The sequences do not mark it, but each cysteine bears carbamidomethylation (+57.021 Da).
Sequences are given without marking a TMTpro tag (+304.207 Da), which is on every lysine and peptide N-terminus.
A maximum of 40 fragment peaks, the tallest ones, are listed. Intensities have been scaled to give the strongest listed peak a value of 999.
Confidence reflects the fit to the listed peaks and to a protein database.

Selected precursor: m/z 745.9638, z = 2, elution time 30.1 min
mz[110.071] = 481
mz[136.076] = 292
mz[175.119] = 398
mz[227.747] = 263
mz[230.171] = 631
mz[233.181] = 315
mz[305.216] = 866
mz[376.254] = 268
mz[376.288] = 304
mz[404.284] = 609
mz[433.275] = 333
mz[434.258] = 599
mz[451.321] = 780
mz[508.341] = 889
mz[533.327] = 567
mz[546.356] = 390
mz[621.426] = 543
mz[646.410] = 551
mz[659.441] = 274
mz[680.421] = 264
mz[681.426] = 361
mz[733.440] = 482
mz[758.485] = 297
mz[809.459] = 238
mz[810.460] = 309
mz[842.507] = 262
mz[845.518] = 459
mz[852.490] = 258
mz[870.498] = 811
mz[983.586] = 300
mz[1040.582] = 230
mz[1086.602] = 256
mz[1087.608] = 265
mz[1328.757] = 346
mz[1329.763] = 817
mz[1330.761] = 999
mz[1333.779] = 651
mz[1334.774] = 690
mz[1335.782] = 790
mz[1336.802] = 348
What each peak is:
- Imm-H, 110.071
- cleaved tag, 305.216
- b1, 434.258
- y1, 451.321
- y2, 508.341
- b2, 533.327
- y3, 621.426
- b3, 646.410
- b4, 733.440
- y4, 758.485
- a5, 842.507
- y5, 845.518
- b5-H2O, 852.490
- b5, 870.498
- b6, 983.586
Best hit: EVISHIGK (confidence 0.99)
PTMs: only the fixed ones
Molecular formula: C55[13C]14H117N13[15N]4O18
Theoretical neutral mass: 1489.9114 Da
Intensity explained: 43%
Cleavages seen: 7 of 7
Source protein: Syntaxin-18 (STX18, Q9P2W9)
Protein's organism: Homo sapiens
Neutral mass: 1489.913 Da

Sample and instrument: organism=Homo sapiens. Recorded for this sample: material: cells. Proteolysis: trypsin. Fragmented using HCD.